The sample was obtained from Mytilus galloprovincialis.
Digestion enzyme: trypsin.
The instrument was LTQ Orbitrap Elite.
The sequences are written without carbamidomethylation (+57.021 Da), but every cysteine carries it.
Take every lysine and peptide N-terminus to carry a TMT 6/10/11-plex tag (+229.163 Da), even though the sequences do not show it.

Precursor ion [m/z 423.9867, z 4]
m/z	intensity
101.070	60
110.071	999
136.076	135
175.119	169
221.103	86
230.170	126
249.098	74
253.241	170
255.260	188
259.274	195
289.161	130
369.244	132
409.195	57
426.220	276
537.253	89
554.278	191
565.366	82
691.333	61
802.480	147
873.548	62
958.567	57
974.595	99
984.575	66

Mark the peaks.
175.119 -> y1 +R; 289.161 -> y2 +N; 426.220 -> y3 +H; 554.278 -> y4 +Q; 691.333 -> y5 +H; 802.480 -> b5; 409.195 -> y3-NH3; 537.253 -> y4-NH3; 565.366 -> b3-NH3; 984.575 -> b7-H2O; 101.070 -> imm. Q; 110.071 -> imm. H; 136.076 -> imm. Y; 230.170 -> tag ion

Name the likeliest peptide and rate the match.
* RPVYGVTHQHNR | 99%

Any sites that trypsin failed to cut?
No.